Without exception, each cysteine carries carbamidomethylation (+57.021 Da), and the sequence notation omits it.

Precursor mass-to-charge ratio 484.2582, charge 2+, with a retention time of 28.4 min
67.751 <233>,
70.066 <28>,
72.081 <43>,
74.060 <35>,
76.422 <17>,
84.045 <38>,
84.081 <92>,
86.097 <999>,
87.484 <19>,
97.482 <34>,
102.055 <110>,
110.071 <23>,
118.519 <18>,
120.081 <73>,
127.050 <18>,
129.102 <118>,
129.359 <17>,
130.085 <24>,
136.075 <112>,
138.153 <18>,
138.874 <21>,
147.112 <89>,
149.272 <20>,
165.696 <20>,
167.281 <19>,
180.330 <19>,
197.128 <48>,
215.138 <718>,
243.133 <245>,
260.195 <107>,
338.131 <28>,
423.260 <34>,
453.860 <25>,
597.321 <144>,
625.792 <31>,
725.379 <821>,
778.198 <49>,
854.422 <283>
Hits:
- LEGASSYIK - 0.99
Formula: C43H70N10O15
Calculated mass: 966.5022 Da
Share of listed intensity explained: 83%
Backbone bonds with an ion: 6 of 8
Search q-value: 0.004
Order not fixed by the main ion series: G3-A4
Peak assignments:
84.045,immonium E-H2O
84.081,immonium K-NH3
86.097,immonium L/I
102.055,immonium E
129.102,y1-H2O
130.085,y1-NH3
136.075,immonium Y
147.112,y1
215.138,a2
243.133,b2
260.195,y2
338.131,internal-SSY
423.260,y3
597.321,y5
725.379,y7
854.422,y8

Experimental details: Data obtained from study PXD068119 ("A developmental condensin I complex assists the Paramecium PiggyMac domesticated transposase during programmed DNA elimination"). Species sampled: Paramecium tetraurelia. Peptides were generated by digestion with trypsin. Mass spectrometer used: timsTOF Pro 2.